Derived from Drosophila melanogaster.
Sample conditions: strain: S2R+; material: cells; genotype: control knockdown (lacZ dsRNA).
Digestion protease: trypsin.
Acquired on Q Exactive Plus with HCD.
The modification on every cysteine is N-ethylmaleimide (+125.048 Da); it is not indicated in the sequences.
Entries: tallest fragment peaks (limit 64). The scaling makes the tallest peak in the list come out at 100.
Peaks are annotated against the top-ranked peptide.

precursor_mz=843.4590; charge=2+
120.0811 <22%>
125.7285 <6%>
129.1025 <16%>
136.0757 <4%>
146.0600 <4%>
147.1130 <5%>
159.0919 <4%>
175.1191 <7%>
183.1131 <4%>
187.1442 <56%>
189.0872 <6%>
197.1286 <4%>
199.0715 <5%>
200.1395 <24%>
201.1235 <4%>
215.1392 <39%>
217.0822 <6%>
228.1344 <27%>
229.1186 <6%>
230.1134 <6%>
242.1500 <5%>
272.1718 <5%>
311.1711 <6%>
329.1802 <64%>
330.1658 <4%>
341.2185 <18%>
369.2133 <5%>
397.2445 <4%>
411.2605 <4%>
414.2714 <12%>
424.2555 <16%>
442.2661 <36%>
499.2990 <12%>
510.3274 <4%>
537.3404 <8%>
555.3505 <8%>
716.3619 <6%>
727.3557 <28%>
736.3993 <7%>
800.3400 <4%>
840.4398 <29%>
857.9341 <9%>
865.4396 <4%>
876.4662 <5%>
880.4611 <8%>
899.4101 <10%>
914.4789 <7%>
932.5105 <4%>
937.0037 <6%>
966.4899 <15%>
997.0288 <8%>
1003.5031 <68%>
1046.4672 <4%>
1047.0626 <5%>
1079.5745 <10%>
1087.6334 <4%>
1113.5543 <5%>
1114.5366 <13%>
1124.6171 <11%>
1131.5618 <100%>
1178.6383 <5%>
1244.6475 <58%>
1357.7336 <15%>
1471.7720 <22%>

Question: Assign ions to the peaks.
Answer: y1 175.1191; y2 272.1718; y5 499.2990; y6 727.3557; y7 840.4398; y8 1003.5031; y9 1131.5618; y12 1471.7720; b2 215.1392; b3 329.1802; b4 442.2661; b5 555.3505; y9-NH3 1114.5366; b2-H2O 197.1286; b3-H2O 311.1711; b4-H2O 424.2555; b5-H2O 537.3404; a2 187.1442; a4 414.2714; internal-IN-CO 200.1395; internal-IN 228.1344; internal-LQ 242.1500; internal-INL 341.2185; imm(Y) 136.0757

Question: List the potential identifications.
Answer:
- TINLLQYICGLGPR (99%)

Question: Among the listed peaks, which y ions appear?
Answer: y1, y2, y5, y6, y7, y8, y9 and y12.